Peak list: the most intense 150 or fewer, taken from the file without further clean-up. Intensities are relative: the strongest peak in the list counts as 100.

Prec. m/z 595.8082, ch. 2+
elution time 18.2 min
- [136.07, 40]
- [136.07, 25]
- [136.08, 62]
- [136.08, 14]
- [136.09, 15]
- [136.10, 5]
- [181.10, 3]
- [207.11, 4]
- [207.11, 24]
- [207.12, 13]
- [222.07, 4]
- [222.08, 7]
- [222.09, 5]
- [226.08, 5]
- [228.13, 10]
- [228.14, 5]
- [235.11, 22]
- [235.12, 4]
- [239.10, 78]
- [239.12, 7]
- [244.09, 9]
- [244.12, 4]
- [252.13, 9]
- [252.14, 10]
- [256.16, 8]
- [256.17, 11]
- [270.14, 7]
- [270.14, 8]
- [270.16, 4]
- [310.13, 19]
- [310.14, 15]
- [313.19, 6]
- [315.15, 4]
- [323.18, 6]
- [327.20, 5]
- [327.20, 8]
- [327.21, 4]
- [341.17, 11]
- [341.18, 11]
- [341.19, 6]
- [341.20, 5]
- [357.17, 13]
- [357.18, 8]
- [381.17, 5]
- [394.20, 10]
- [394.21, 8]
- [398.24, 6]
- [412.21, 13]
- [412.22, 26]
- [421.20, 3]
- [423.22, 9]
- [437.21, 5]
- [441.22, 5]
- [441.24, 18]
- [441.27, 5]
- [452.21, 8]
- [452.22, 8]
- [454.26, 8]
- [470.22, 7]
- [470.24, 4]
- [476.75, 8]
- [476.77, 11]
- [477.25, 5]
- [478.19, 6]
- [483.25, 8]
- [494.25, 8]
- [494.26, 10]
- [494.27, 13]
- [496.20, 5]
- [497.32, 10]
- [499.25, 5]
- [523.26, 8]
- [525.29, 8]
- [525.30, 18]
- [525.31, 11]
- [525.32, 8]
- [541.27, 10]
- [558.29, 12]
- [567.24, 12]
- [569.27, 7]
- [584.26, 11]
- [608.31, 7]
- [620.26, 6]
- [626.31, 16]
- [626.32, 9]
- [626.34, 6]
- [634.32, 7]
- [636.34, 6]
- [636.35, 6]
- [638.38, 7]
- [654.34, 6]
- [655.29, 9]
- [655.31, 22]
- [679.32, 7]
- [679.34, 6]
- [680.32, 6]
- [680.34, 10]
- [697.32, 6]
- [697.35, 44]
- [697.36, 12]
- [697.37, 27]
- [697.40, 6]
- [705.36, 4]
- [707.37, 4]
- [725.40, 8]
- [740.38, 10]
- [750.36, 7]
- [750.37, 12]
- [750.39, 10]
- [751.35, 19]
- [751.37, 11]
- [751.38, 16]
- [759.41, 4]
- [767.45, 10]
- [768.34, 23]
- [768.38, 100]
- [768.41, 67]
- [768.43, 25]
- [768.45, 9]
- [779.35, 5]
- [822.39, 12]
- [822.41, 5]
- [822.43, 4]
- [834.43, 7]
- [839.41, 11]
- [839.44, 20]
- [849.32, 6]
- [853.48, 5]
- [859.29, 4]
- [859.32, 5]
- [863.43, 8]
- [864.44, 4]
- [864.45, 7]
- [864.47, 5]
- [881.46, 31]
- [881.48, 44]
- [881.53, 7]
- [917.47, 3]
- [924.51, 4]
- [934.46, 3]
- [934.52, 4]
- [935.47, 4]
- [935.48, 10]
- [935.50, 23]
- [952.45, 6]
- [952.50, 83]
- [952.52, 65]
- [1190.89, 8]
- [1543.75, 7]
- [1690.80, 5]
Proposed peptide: INEPTAAAIAYG
Conf.: moderate
Other contenders: INEPTAAALAYG, very weak
Interpreted peaks under the best match: [(136.07, "imm(Y)"), (228.13, "b2"), (239.10, "y2"), (256.16, "internal AAI"), (270.14, "internal PTA"), (310.14, "y3"), (341.18, "internal PTAA"), (357.17, "b3"), (423.22, "y4"), (494.26, "y5"), (525.30, "internal PTAAAI"), (608.31, "b6-H2O"), (626.31, "b6"), (636.34, "y7"), (679.34, "b7-H2O"), (697.35, "b7"), (750.37, "b8-H2O"), (751.35, "b8-NH3"), (751.37, "b8-H2O 13C"), (768.38, "b8"), (834.43, "y9"), (864.45, "b9-NH3"), (881.48, "b9"), (924.51, "a10"), (935.48, "b10-NH3"), (952.50, "b10")]

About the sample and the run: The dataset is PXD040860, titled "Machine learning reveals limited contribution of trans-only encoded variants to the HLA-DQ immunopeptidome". The biological material was derived from Homo sapiens. The sample: run type: fraction series; strain: IHW09090; material: HLA-homozygous B lymphoblastoid cells; medium: RPMI with 15% fetal bovine serum and sodium pyruvate; extract: HLA-DQ-bound peptides (SPVL3 antibody affinity eluate); fraction: RP-HPLC fraction 20. No protease was added before measurement. The instrument in this experiment was TripleTOF 5600.